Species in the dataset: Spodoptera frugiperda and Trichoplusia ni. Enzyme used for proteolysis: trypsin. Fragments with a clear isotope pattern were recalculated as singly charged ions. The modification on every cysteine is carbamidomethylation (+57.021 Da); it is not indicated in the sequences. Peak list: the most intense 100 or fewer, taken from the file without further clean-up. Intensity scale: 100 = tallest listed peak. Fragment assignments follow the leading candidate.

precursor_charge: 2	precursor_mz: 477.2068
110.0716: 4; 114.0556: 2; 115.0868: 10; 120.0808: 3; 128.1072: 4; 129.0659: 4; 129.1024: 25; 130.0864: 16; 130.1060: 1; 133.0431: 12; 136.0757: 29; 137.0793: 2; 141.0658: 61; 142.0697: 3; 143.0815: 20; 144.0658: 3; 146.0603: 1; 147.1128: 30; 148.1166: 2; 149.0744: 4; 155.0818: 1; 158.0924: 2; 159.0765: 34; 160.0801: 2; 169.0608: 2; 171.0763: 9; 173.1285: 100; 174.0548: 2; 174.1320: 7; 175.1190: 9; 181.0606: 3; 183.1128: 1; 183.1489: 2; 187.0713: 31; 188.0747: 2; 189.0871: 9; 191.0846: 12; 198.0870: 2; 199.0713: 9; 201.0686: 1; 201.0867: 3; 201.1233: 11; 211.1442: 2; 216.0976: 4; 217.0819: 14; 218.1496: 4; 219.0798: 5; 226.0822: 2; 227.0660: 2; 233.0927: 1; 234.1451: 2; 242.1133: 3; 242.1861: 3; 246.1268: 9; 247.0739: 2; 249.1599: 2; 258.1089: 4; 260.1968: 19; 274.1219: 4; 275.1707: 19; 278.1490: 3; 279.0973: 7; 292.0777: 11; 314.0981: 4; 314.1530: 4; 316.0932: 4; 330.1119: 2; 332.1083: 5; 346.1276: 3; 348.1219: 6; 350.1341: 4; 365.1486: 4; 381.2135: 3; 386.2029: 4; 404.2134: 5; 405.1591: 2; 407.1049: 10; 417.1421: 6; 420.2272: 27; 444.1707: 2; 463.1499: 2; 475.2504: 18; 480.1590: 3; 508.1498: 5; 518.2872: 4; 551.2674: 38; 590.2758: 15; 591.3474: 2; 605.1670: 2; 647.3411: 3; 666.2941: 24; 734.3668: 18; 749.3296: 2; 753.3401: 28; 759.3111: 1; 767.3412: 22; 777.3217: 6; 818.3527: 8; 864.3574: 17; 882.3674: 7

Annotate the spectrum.
y4 551.27
a2 159.08
b2 187.07
y1 147.11
y3 420.23
y1-H2O 129.10
y5 666.29
y6 767.34
y2 260.20
y7-H2O 864.36
y1-NH3 130.09
immonium C(cam) 133.04
int. DMC 407.10
y7 882.37
int. TDM 348.12
int. TDMC 508.15
int. DTD 332.11
int. DTD-H2O 314.10
y2-H2O 242.19
b2-H2O 169.06
b2 isotope 188.07
int. MCL 405.16
a2 isotope 160.08
int. TDM-H2O 330.11
y1 isotope 148.12
int. DTDM 463.15
y6-H2O 749.33
y1-H2O isotope 130.11

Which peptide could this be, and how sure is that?
ADTDMCLK
Assignment confidence: confident, 99%
Close rivals: none close

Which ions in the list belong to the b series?
b2.

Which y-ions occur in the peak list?
y1, y2, y3, y4, y5, y6 and y7.

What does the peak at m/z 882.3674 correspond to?
Peak m/z 882.3674 -> y7: the last 7 residues (DTDMCLK), charge 1+.